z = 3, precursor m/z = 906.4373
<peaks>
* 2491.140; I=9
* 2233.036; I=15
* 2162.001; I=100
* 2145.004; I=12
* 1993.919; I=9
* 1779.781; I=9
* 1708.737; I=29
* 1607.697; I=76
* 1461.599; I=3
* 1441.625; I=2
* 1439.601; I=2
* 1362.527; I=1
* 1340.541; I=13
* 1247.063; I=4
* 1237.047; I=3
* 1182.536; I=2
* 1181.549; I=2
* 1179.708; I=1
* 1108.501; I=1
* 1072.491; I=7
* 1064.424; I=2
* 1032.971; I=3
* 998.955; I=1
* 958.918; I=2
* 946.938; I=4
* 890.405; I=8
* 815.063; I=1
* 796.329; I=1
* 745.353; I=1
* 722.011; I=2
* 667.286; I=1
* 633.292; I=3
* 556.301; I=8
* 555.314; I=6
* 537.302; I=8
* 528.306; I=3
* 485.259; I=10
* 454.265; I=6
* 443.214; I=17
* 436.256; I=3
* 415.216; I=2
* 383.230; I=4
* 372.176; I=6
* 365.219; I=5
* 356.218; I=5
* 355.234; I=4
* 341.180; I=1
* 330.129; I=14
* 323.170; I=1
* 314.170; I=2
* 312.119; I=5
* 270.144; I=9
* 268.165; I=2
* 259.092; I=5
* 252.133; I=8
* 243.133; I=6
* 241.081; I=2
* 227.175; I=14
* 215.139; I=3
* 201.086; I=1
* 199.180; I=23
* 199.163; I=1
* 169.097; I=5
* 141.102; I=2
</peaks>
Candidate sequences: {"IIEEAPATIATPAVFEHMEQC(cys)AVK": "85%"}
Source protein: Acetyl-CoA carboxylase 1 (ACACA, Q13085); Species: Homo sapiens; Precursor neutral mass: 2716.290 Da
Identified fragments:
  141.10 AP-CO internal
  169.10 AP internal
  199.18 a2
  201.09 EA internal
  215.14 TI internal
  227.18 b2
  241.08 EE-H2O internal
  243.13 IE internal
  252.13 PAT-H2O internal
  259.09 EE internal
  268.17 PAV internal
  270.14 PAT internal
  312.12 EEA-H2O internal
  330.13 EEA internal
  341.18 APAT internal
  356.22 b3
  372.18 IEE internal
  383.23 PATI internal
  443.21 IEEA internal
  454.27 PATIA internal
  485.26 b4
  555.31 PATIAT internal
  556.30 b5
  667.29 y5
  796.33 y6
  890.41 y15++
  946.94 y16++
  1032.97 y18++
  1064.42 y8
  1072.49 y19-H2O++
  1108.50 y20-NH3++
  1181.55 y21++
  1237.05 y22-H2O++
  1340.54 y10
  1439.60 y11
  1607.70 y13
  1708.74 y14
  1779.78 y15
  1993.92 y17
  2145.00 y19-NH3
  2162.00 y19
  2233.04 y20
  2491.14 y22

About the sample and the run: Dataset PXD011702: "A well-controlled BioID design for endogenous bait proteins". This one is from Homo sapiens. Sample conditions: strain: HCT116; material: cells; treatment: doxorubicin and biotin; dose: doxorubicin 1 µM; biotin 50 µM; time: 24 h; medium: McCoy's 5A with dialyzed FBS; extract: streptavidin enrichment of biotinylated proteins. Protein cleavage by trypsin. The experiment used Q Exactive as its mass spectrometer. These are deconvoluted peaks, so an ion of higher charge, the precursor included, can appear at its 1+ m/z.